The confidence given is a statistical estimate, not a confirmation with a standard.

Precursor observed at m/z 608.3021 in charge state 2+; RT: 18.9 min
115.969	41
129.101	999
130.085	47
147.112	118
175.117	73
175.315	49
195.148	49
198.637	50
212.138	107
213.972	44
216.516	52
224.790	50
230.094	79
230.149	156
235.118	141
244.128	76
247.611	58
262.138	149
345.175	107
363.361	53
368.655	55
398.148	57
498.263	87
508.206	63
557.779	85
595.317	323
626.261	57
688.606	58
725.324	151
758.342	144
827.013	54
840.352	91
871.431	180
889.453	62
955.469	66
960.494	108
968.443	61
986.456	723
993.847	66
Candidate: TKDIM(+31.99)PHVDK, 90%
Formula: C51H86N14O18S
Calculated monoisotopic mass: 1214.5965 Da
Error: -5.7 ppm
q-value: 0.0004
Source protein: GTP cyclohydrolase (Fjoh_2421, A5FH77)
Residues: 205-214
Organism: Flavobacterium johnsoniae
Observed mass: 1214.590 Da
Order not shown by the fragments: H7-V8
What each peak is: 129.101 [y1-H2O], 130.085 [y1-NH3], 147.112 [y1], 212.138 [b2-H2O], 230.149 [b2], 235.118 [internal PH], 244.128 [y2-H2O], 262.138 [y2], 345.175 [b3], 398.148 [internal M(+31.99)PH], 498.263 [y4], 557.779 [y9++], 595.317 [y5], 758.342 [y6], 871.431 [y7], 968.443 [y8-H2O], 986.456 [y8]

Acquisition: The sample originates from Flavobacterium johnsoniae UW101. The sample: strain: UW101; material: soluble fraction; extract: SDS-PAGE gel bands, trypsin digest. Protein cleavage by trypsin. Spectra were acquired on Orbitrap Fusion Lumos.